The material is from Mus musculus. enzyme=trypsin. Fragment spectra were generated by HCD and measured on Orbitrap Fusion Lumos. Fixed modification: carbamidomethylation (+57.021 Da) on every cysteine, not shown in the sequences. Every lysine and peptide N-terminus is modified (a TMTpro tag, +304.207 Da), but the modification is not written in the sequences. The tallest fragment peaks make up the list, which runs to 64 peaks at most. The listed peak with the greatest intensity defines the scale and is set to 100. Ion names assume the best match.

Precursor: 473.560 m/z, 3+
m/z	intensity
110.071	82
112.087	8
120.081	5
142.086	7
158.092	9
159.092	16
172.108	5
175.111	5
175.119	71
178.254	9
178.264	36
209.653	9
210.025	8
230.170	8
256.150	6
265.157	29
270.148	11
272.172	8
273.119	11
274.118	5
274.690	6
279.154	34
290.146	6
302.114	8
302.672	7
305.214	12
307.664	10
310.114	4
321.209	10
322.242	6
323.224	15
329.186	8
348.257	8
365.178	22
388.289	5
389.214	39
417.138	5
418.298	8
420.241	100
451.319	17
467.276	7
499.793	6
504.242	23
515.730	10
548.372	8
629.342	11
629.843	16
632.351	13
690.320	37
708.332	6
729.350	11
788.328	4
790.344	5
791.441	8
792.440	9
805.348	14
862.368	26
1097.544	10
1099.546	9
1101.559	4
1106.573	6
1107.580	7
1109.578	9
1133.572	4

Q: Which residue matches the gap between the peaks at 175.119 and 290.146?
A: The difference is 115.027, which corresponds to aspartate (D), residue mass 115.027.

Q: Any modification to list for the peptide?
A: No, none to report.

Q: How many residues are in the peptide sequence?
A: Length: 9 residues.

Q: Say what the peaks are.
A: 110.071 [H immonium]; 112.087 [R-NH3 immonium]; 158.092 [y1-NH3]; 159.092 [W immonium]; 175.119 [y1]; 270.148 [b2-H2O^2]; 273.119 [y2-NH3]; 274.118 [int. DW-CO]; 279.154 [b2^2]; 290.146 [y2]; 302.114 [int. DW]; 305.214 [intact tag]; 307.664 [b3^2]; 310.114 [int. HGD]; 365.178 [b4^2]; 389.214 [y3]; 417.138 [int. DWD]; 420.241 [b1]; 504.242 [y4]; 515.730 [b6^2]; 690.320 [y5]; 729.350 [b4]; 788.328 [y6-NH3]; 805.348 [y6]; 862.368 [y7]

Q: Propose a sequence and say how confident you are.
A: DHGDWDVDR
Certainty: 0.99

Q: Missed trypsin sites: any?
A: No site was missed.

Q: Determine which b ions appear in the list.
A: b1, b2, b3, b4 and b6.